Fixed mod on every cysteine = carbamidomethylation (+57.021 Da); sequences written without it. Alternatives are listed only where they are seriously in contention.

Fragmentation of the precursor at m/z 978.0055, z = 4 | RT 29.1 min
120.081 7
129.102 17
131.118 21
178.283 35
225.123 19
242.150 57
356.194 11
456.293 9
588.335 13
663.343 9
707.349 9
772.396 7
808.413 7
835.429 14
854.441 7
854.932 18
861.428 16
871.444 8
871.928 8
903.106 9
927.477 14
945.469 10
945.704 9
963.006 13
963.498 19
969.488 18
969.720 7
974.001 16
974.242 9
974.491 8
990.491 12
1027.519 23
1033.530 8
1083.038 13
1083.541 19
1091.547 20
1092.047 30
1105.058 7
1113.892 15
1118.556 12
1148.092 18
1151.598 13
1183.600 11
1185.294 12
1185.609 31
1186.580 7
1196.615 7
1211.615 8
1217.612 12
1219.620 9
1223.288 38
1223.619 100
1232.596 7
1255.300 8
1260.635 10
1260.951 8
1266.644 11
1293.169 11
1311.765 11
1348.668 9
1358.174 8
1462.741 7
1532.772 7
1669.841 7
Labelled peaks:
- 588.335: y5
- 861.428: y8 +GTD
- 990.491: y9 +E
- 1118.556: y10 +K
- 1348.668: y12 +TE
- 1532.772: y14 +AL
- 1669.841: y15 +H
- 835.429: y15 2+
- 927.477: y17 2+ +LA
- 963.006: y18 2+ +A
- 1027.519: y19 2+ +E
- 1091.547: y20 2+ +Q
- 1148.092: y21 2+ +L
- 1183.600: y22 2+ +A
- 1113.892: y30 3+
- 1151.598: y31 3+ +L
- 1185.294: y32 3+ +T
- 1223.288: y33 3+ +N
- 242.150: b2 +LQ
- 356.194: b3 +N
- 1196.615: b10
- 663.343: b11 2+ +E
- 772.396: b13 2+ +FA
- 854.441: b23 3+
- 129.102: y1-H2O
- 1083.038: y20-NH3 2+
- 225.123: b2-NH3
- 120.081: imm. F
- 1083.541: y20-NH3 2+ isotope
- 1092.047: y20 2+ isotope
- 1223.619: y33 3+ isotope
Putative peptide: LQNTLNEQRVEFAALQEALAHALTEKEGTDQELAK
Confidence: confident, 99%
Other possibilities: none
Mass error: +0.3 ppm
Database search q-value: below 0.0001
Precursor neutral mass: 3907.993 Da
Residues whose order the peaks leave open: L1-Q2, N6-V10, F12-A13, L19-A20, A22-L23, T24-E25, G28-D30, Q31-K35

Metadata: The biological material was derived from Mus musculus. For digestion, trypsin was used. These are HCD spectra acquired on LTQ Orbitrap Elite.